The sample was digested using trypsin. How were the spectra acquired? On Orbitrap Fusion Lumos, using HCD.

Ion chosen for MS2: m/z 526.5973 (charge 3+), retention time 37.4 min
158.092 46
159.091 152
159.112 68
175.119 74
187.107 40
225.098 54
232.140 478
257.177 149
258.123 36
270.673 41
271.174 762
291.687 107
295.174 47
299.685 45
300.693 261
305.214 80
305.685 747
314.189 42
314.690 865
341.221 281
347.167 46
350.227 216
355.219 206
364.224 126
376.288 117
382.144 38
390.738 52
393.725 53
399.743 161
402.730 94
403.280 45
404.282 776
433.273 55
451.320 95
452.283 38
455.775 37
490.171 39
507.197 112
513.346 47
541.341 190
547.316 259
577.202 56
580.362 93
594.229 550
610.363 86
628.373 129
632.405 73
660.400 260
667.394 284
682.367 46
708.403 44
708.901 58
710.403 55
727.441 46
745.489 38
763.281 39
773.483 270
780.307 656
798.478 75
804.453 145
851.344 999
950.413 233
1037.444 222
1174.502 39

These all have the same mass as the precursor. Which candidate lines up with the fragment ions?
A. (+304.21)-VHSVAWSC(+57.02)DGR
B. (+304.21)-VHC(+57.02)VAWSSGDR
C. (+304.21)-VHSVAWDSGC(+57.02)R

The answer is A. Count of matched b and y ions: 19 for A, 7 for B and 16 for C.

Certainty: confident
Peaks accounted for: 175.119 y(1), 232.140 y(2), 347.167 y(3), 507.197 y(4), 594.229 y(5), 780.307 y(6), 851.344 y(7), 950.413 y(8), 1037.444 y(9), 1174.502 y(10), 404.282 b(1), 541.341 b(2), 271.174 b(2)^2, 628.373 b(3), 314.690 b(3)^2, 727.441 b(4), 364.224 b(4)^2, 798.478 b(5), 399.743 b(5)^2, 158.092 y(1)-NH3, 490.171 y(4)-NH3, 577.202 y(5)-NH3, 763.281 y(6)-NH3, 382.144 y(6)-NH3^2, 610.363 b(3)-H2O, 305.685 b(3)-H2O^2, 355.219 b(4)-H2O^2, 390.738 b(5)-H2O^2, 376.288 a(1), 513.346 a(2), 159.112 internal SV-CO, 187.107 internal SV, 225.098 internal HS, 258.123 internal AW, 159.091 immonium W, 305.214 tag ion